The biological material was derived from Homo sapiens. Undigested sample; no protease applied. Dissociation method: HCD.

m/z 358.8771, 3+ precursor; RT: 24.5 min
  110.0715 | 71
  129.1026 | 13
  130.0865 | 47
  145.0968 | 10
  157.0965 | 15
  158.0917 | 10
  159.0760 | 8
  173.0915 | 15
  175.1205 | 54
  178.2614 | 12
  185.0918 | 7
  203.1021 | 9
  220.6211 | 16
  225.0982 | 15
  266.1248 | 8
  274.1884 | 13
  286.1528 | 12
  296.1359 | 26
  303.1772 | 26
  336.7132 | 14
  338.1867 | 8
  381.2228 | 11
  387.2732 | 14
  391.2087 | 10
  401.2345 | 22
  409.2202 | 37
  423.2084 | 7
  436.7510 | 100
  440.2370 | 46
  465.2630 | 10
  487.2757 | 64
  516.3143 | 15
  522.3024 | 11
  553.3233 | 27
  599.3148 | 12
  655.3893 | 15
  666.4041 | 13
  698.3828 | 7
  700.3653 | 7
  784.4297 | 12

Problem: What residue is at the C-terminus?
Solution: That is arginine (R).

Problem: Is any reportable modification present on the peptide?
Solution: No modifications to list.

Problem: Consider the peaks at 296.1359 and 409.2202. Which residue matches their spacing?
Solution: The gap equals 113.0843 and corresponds to leucine or isoleucine (L/I), which has a residue mass of 113.0841.

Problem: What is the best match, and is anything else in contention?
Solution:
1. HSALIIHQR - firm

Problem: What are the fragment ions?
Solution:
* 110.0715 = imm H
* 175.1205 = y1
* 440.2370 = y3
* 409.2202 = b4
* 553.3233 = y4
* 296.1359 = b3
* 303.1772 = y2
* 220.6211 = y3^2
* 225.0982 = b2
* 666.4041 = y5
* 286.1528 = y2-17
* 522.3024 = b5
* 381.2228 = a4
* 158.0917 = y1-17
* 391.2087 = b4-18
* 159.0760 = int SA
* 266.1248 = int HQ
* 423.2084 = y3-17

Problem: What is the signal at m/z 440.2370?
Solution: m/z 440.2370: y3, the last 3 residues (HQR), charge 1+.

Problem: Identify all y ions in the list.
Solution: y1, y2, y3, y4 and y5.